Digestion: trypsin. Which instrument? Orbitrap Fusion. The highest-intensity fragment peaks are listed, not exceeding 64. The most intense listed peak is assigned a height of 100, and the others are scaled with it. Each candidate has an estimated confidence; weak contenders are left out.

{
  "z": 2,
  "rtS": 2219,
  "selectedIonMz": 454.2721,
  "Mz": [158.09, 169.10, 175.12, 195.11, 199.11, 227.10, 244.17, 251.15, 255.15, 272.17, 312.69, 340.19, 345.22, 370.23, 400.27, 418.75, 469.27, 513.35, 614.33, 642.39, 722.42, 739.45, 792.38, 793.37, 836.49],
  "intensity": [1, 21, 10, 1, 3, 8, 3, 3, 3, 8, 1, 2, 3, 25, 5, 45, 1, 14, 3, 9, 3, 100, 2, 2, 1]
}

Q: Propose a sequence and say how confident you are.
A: APPELKPR
Reliability: almost certain, 99%

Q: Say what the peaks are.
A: 158.09 is y(1)-17 | 169.10 is b(2) | 175.12 is y(1) | 195.11 is internal-PP | 199.11 is internal-PE-28 | 227.10 is internal-PE | 255.15 is y(2)-17 | 272.17 is y(2) | 312.69 is y(5)-18(2+) | 340.19 is internal-PEL | 370.23 is y(6)(2+) | 400.27 is y(3) | 418.75 is y(7)(2+) | 513.35 is y(4) | 642.39 is y(5) | 722.42 is y(6)-17 | 739.45 is y(6) | 836.49 is y(7)